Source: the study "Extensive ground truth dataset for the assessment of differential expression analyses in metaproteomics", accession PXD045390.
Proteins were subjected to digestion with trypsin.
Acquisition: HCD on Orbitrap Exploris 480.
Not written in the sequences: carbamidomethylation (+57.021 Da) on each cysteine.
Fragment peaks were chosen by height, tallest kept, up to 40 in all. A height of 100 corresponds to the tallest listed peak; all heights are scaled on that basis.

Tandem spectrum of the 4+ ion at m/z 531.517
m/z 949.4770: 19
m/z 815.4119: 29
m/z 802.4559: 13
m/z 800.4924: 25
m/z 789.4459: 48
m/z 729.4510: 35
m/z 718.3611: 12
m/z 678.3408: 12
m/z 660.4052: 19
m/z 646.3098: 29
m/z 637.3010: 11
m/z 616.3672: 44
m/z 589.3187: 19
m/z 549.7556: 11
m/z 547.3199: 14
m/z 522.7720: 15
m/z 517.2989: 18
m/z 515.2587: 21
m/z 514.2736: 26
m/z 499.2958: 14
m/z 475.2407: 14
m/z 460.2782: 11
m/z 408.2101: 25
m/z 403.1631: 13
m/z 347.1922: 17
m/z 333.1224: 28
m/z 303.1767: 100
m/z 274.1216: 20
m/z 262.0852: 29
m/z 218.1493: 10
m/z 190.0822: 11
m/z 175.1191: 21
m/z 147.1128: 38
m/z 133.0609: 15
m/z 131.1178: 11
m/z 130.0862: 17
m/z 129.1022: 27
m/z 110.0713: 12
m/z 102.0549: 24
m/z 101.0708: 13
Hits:
* QM[Oxidation]LHEIGREPTPEELAEK	very likely
Formula: C90H147N25O32S
Monoisotopic mass: 2122.0365 Da
Explained intensity: 32%
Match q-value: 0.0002
Measured neutral mass: 2122.039 Da
Residues the ladder does not order: Q1-I6, G7-T11, A16-E17
Fragment matches:
| m/z | ion |
|---|---|
| 101.0708 | a1 |
| 102.0549 | Imm-E |
| 110.0713 | Imm-H |
| 129.1022 | y1-H2O |
| 130.0862 | y1-NH3 |
| 147.1128 | y1 |
| 347.1922 | y3 |
| 408.2101 | y7++ |
| 460.2782 | y4 |
| 589.3187 | y5 |
| 646.3098 | b11-NH3++ |
| 678.3408 | y12++ |
| 718.3611 | y6 |
| 815.4119 | y7 |
Probable second peptide in the scan: M[Oxidation]NAIVEQLK (2+), giving b2 262.0852, b3 333.1224, y4 517.2989, y5 616.3672, y6 729.4510, y7 800.4924